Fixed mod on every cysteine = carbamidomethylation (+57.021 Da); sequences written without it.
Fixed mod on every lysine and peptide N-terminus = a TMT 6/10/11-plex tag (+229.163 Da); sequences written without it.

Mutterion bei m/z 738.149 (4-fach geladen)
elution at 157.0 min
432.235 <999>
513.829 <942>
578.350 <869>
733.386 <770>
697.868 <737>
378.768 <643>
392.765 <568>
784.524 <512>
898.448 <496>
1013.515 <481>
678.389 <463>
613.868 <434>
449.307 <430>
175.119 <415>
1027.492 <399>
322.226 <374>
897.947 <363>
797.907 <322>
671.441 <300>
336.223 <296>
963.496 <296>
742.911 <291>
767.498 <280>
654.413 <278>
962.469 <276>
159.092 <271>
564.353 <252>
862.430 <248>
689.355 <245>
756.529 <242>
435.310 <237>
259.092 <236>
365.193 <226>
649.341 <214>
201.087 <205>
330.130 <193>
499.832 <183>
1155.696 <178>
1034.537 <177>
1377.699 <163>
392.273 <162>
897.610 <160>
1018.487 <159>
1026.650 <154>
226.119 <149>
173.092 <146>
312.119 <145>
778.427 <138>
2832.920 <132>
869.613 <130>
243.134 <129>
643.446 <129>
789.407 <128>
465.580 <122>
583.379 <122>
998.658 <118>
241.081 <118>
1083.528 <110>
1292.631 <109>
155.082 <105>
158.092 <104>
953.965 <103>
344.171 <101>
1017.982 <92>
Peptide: RLTAIIEEAEEAPGARPQLQDAWR
Probability: 99%
Molecular formula: C126[13C]4H210N37[15N]O40
Matched intensity: 82%
From protein: Epiplakin (EPPK1, P58107)
Neutral mass: 2948.567 Da
Ion assignments: 155.082 PG internal, 158.092 y1-NH3+, 159.092 Imm-W, 173.092 TA internal, 175.119 y1+, 201.087 EA internal, 226.119 PQ internal, 241.081 EE-H2O internal, 243.134 IE internal, 259.092 EE internal, 312.119 EEA-H2O internal, 330.130 EEA internal, 336.223 b4++, 344.171 y2-NH3+, 392.765 b5++, 432.235 y3+, 449.307 b6++, 465.580 y12+++, 513.829 b7++, 578.350 b8++, 583.379 b3-NH3+, 613.868 b9++, 643.446 a4+, 649.341 y11++, 654.413 b4-NH3+, 671.441 b4+, 678.389 b10++, 689.355 y12-NH3++, 697.868 y12++, 733.386 y13++, 742.911 b11++, 756.529 a5+, 767.498 b5-NH3+, 778.427 b12++, 784.524 b5+, 797.907 y14++, 862.430 y15++, 869.613 a6+, 897.610 b6+, 897.947 y16++, 898.448 y7-H2O+, 962.469 y17++, 998.658 a7+, 1013.515 y8+, 1017.982 y18-H2O++, 1018.487 y18-H2O++ 13C, 1026.650 b7+, 1083.528 y19++, 1155.696 b8+, 1377.699 y12-NH3+

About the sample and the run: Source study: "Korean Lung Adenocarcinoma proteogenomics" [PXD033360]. Taxonomy: Homo sapiens. The sample: material: lung tissue; clinical group: never-smoker lung adenocarcinoma without EGFR or ALK alteration; extract: tryptic peptides, high-pH reversed-phase fraction, global proteome; fraction: 14. The protease used was trypsin. Run on Q Exactive, fragmented with HCD.